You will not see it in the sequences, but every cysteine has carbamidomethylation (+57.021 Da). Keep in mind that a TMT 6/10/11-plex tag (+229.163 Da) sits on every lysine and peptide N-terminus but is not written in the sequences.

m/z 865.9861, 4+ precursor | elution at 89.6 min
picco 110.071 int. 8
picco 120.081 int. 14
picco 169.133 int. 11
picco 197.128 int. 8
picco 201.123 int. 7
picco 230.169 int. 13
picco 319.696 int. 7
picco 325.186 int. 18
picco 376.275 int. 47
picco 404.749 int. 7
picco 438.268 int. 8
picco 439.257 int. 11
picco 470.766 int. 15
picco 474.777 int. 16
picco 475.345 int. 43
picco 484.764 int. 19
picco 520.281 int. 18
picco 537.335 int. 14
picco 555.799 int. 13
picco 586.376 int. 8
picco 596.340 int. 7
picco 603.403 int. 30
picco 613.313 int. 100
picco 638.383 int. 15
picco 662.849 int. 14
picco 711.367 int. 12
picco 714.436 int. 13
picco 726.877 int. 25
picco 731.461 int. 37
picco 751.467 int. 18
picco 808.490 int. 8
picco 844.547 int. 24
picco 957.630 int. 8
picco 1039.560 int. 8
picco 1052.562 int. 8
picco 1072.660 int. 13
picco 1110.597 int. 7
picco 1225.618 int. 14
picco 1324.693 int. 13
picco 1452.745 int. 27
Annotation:
110.07 → immonium H
169.13 → internal PV-CO
197.13 → internal PV
201.12 → internal VT
230.17 → whole tag
319.70 → b4^2+
325.19 → internal VQP
376.28 → y1
404.75 → b6^2+
438.27 → b2
475.35 → y2
484.76 → b7^2+
520.28 → b8^2+
537.34 → b3
555.80 → b9^2+
586.38 → y3-NH3
596.34 → internal PVQTGL
603.40 → y3
613.31 → b10^2+
638.38 → b4
662.85 → b11^2+
714.44 → y4-NH3
726.88 → b12^2+
731.46 → y4
751.47 → b5
808.49 → b6
844.55 → y5
957.63 → y6
1039.56 → b8
1072.66 → y7
1110.60 → b9
1225.62 → b10
1324.69 → b11
1452.75 → b12
Matches: {"AHVTLGCAADVQPVQTGLDLLDILQQVK": 0.99}
Mods: only the fixed ones; Molecular formula: C147[13C]8H260N38[15N]2O46S; Matched intensity: 89%; Bonds covered: 18 of 27; Protein's organism: Mus musculus; Neutral mass: 3459.915 Da

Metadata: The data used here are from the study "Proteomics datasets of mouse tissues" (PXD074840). The sample analysed here came from Mus musculus. Recorded for this sample: strain: C57BL/6N; sex: male and female mixed in TMT set. Enzyme: trypsin. Note that the data were acquired on Orbitrap Exploris 240 with HCD fragmentation.